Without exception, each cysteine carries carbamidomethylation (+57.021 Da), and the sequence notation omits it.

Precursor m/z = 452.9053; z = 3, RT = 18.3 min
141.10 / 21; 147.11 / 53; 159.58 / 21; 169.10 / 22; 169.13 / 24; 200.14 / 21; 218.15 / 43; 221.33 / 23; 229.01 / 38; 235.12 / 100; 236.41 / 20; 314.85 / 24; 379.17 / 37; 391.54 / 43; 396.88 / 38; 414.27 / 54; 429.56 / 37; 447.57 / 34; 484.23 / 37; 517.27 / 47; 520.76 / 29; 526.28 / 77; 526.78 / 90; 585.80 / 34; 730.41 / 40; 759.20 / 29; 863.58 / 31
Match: APHPSHTSQPVAK (0.99)
Mods: none | Formula: C59H93N19O18 | Calculated monoisotopic mass: 1355.6946 Da | Precursor error: -0.4 ppm | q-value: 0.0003 | Taxon: Homo sapiens | Residues the ladder does not order: A1-P2, P4-H6, T7-Q9, P10-V11
Assignments:
141.10 → a2
147.11 → y1
169.10 → b2
218.15 → y2
396.88 → y11+++
414.27 → y4
517.27 → y10-H2O++
526.28 → y10++
526.78 → y10++ iso1
585.80 → y11-H2O++
730.41 → y7

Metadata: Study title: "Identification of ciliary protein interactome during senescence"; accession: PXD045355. The origin of the sample is Homo sapiens. Sample conditions: strain: RPTEC/TERT1; material: renal proximal tubular epithelial cells; genotype: APEX2 only; extract: streptavidin enrichment of biotinylated proteins. Enzyme: trypsin. The data come from Q Exactive.